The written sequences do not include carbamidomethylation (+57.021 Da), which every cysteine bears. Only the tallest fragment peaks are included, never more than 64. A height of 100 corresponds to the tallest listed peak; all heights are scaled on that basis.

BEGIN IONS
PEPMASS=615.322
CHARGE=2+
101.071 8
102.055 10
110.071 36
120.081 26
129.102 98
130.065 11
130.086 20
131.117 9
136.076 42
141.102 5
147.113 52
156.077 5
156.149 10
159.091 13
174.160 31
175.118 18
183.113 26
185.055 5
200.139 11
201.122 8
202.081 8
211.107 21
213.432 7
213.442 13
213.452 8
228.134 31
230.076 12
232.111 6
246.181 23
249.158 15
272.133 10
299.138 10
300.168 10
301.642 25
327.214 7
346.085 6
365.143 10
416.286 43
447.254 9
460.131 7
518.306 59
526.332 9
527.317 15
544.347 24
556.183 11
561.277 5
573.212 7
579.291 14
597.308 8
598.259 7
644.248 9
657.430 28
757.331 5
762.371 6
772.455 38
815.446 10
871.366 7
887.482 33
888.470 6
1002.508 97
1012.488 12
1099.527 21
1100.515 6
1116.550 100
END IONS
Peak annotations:
ion	m/z
y1	147.113
y2	246.181
y4	416.286
y5	544.347
y6	657.430
y7	772.455
y8	887.482
y9	1002.508
y10	1116.550
b2	228.134
b5	573.212
y1-18	129.102
y1-17	130.086
y5-17	527.317
y10-17	1099.527
b2-17	211.107
b5-17	556.183
a2	200.139
ND-28 internal	202.081
ND internal	230.076
DDD internal	346.085
NDDD internal	460.131
Imm-Q	101.071
ID: INDDDLQGLVK (confidence 99%)
PTMs: none
Molecular formula: C52H88N14O20
Calculated monoisotopic mass: 1228.6299 Da
Share of listed intensity explained: 57%
Backbone bonds with an ion: 9 of 10
Order taken from the database: G8-L9

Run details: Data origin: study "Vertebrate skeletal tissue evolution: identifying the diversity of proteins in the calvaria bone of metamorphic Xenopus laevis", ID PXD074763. Sample: Xenopus laevis. Recorded for this sample: material: calvaria bone (frontoparietal); time: stage NF60 (metamorphic tadpole). Peptides were produced with trypsin as the protease. Spectra were acquired on Q Exactive HF-X. Fragment peaks have been charge-reduced to 1+ wherever their charge could be determined.